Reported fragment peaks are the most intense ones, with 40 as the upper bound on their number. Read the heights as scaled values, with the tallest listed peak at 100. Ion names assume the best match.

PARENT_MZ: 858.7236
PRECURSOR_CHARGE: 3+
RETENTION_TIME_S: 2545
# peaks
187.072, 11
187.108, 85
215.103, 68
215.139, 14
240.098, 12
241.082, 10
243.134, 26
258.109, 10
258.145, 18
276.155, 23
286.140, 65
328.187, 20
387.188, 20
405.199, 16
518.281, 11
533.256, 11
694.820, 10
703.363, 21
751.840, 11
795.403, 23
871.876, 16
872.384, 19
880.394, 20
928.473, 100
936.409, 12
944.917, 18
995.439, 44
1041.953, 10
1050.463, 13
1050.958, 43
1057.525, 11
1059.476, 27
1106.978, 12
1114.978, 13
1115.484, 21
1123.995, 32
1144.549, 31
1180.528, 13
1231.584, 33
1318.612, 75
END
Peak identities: 187.108 = a_2+, 215.103 = b_2+, 995.439 = y_16++, 1050.958 = y_17-NH3++, 1123.995 = y_18++, 1059.476 = y_17++, 243.134 = int(IE), 276.155 = y_2+, 1115.484 = y_18-NH3++, 387.188 = y_3-H2O+, 328.187 = b_3+, 880.394 = y_14++, 872.384 = y_14-NH3++ iso1, 944.917 = y_15++, 258.145 = y_2-H2O+, 405.199 = y_3+, 871.876 = y_14-NH3++, 215.139 = int(IE-CO), 1114.978 = y_18-H2O++, 1180.528 = y_19++, 1050.463 = y_17-H2O++, 936.409 = y_15-NH3++, 240.098 = int(EQ-H2O), 751.840 = y_12++, 518.281 = y_4+, 258.109 = int(EQ), 694.820 = y_11++
Proposed peptide: DVIEQTEQENNNNNREEIEEK (firm, 99%)
Molecular formula: C102H164N32O46
Mass error: +0.5 ppm
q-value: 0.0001
Protein match: Rho GTPase activating protein, putative (EHI_035940, C4M7G0)
Location: 442-462
Measured neutral mass: 2573.149 Da
Residues whose order the peaks leave open: D1-V2, Q8-E9, N11-E17, E20-K21

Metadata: Sample origin: Entamoeba histolytica HM-1:IMSS. Proteolytic enzyme: trypsin. Instrument for these spectra: Orbitrap Fusion Lumos.